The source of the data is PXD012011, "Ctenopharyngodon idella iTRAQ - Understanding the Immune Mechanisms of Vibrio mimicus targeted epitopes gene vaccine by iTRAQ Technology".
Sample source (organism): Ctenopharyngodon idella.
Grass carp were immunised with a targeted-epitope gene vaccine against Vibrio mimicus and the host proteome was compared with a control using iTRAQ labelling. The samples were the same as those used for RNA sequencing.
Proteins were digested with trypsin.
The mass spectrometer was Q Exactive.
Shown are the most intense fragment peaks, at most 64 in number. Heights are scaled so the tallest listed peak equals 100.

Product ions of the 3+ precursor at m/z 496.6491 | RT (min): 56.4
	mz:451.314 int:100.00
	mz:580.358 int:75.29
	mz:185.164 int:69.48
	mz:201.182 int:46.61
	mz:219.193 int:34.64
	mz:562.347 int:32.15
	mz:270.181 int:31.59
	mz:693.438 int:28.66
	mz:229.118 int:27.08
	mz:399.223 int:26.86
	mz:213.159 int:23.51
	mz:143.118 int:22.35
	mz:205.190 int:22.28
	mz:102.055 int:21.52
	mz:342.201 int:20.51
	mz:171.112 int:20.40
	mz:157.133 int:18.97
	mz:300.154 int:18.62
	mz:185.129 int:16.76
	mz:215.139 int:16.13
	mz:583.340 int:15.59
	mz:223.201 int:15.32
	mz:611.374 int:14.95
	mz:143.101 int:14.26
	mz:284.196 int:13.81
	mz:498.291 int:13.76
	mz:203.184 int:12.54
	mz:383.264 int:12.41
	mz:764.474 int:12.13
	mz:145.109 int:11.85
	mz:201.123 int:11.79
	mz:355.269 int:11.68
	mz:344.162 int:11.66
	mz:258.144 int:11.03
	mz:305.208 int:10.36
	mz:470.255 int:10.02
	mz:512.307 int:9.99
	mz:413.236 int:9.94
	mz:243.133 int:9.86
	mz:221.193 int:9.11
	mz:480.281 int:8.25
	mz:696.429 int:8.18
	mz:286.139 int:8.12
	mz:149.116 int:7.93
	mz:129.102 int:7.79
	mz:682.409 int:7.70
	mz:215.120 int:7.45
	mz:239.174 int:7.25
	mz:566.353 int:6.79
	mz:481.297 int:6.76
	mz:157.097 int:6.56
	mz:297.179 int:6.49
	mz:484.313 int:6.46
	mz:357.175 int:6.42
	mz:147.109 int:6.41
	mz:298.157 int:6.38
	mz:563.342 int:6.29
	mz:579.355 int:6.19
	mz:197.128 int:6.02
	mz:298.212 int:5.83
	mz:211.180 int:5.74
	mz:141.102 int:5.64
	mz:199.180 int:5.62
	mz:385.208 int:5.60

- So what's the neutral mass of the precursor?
  1486.925 Da. Working: subtract the proton mass 1.00728 from the m/z, then multiply by 3.

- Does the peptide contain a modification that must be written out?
  Yes. To report: an iTRAQ 8-plex tag on K11.

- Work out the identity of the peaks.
  y1 (451.314) | y2 (580.358) | y3 (693.438) | y4 (764.474) | b2 (213.159) | b3 (270.181) | b4 (383.264) | b6 (611.374) | y2-H2O (562.347) | y2-NH3 (563.342) | a2 (185.164) | a4 (355.269) | internal GLL (284.196) | internal LAL (298.212) | internal DLA (300.154) | internal LLD (342.201) | internal GLLD (399.223) | internal LDLA (413.236) | E immonium (102.055) | intact tag (305.208)

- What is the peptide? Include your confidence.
  LVGLLDLALEK[+304.2054] - 99%

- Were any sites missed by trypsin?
  Zero missed sites.